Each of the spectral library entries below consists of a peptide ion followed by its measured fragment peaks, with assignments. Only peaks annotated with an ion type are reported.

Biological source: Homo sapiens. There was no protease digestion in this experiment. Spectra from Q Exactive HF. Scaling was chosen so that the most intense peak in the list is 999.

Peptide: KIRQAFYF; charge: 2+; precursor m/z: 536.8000
84.082 420 imm(K-NH3)
86.097 862 imm(L/I)
101.072 61 imm(Q)
120.081 854 imm(F)
136.076 999 imm(Y)
166.087 409 y1
329.150 184 y2
580.357 50 b5-NH3
597.384 102 b5
716.455 253 a6
727.425 144 b6-NH3
744.452 509 b6
831.415 80 y6
879.519 342 a7
907.513 183 b7
944.502 59 y7
Probability correct: 99%

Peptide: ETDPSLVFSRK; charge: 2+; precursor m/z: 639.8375
102.055 49 a1
120.081 23 imm(F)
129.103 176 y1-H2O
130.087 16 y1-NH3
147.113 26 y1
157.098 60 int PS-CO
167.082 72 int PS-H2O
185.093 141 int PS
201.124 21 int SL
203.103 53 a2
213.088 90 b2-H2O
231.098 27 b2
280.166 35 int PSL-H2O
282.109 45 int DPS-H2O
298.176 55 int PSL
300.120 14 int DPS
328.114 65 b3-H2O
346.125 29 b3
373.219 14 y3-NH3
390.246 69 y3
397.244 22 int PSLV
425.168 18 b4-H2O
512.199 46 b5-H2O
537.315 329 y4
625.286 26 b6-H2O
636.384 313 y5
643.295 24 b6
742.364 23 b7
749.467 194 y6
818.492 16 y7-H2O
836.500 223 y7
915.536 39 y8-H2O
933.552 999 y8
1048.578 126 y9
1278.671 62 precursor
Probability correct: 99%

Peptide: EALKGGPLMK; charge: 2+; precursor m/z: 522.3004
84.081 420 imm(K-NH3)
86.097 435 imm(L/I)
104.053 291 imm(M)
129.103 999 y1-H2O
130.086 239 y1-NH3
147.113 368 y1
155.082 68 int GP
173.092 166 a2
183.077 101 b2-H2O
201.088 183 b2
242.187 72 int LK
278.153 294 y2
314.171 62 b3
325.187 94 int GGPL
424.254 63 b4-H2O
545.314 139 y5
602.333 699 y6
730.428 431 y7
748.436 105 b8-H2O
766.443 96 b8
Probability correct: 99%

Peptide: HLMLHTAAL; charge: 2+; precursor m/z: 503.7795
74.061 102 imm(T)
86.097 874 imm(L/I)
110.072 999 imm(H)
132.102 149 y1
143.082 76 int AA
173.093 88 int TA
203.139 78 y2
223.156 258 a2
244.130 59 int TAA
251.151 303 b2
382.191 105 b3
393.709 167 b7-H2O 2+
438.231 97 b8 2+
494.273 82 y5-H2O
632.333 223 b5
715.372 443 b6-H2O
733.384 340 b6
804.421 167 b7
Probability correct: 99%